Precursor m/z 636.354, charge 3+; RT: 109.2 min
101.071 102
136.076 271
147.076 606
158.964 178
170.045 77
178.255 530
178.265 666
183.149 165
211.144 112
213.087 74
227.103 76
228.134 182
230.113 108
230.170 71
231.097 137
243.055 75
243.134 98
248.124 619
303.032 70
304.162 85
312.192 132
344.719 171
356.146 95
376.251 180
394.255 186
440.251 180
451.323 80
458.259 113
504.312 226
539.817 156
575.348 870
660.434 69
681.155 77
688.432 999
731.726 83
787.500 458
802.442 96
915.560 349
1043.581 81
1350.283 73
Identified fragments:
* 147.076 = y1
* 248.124 = y2
* 458.259 = y4
* 376.251 = b1
* 504.312 = b2
* 575.348 = b3
* 688.432 = b4
* 787.500 = b5
* 915.560 = b6
* 230.113 = y2-H2O
* 231.097 = y2-NH3
* 440.251 = y4-H2O
* 660.434 = a4
* 183.149 = internal PL-CO
* 211.144 = internal PL
* 227.103 = internal EP
* 228.134 = internal VQ
* 243.134 = internal LE
* 312.192 = internal PLT
* 356.146 = internal EEP
* 101.071 = immonium Q
* 136.076 = immonium Y
Interpretation: [+304.2071]-AQALVQYLEEPLTQ - secure
Modifications: a TMTpro tag on the N-terminus
Bonds covered: 9 of 13
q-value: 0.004
Observed mass: 1906.040 Da
Specificity: one end was not made by the enzyme
Order not fixed by the main ion series: Y7-E10, P11-L12

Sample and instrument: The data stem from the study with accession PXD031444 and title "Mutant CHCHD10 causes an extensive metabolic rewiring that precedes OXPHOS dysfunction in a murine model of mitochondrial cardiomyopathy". This one is from Mus musculus. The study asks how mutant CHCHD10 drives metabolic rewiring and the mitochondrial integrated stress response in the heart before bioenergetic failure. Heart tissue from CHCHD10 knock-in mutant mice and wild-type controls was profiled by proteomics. Sample details: material: heart. The digestion used trypsin. Acquisition details: instrument Orbitrap Fusion Lumos, fragmentation HCD.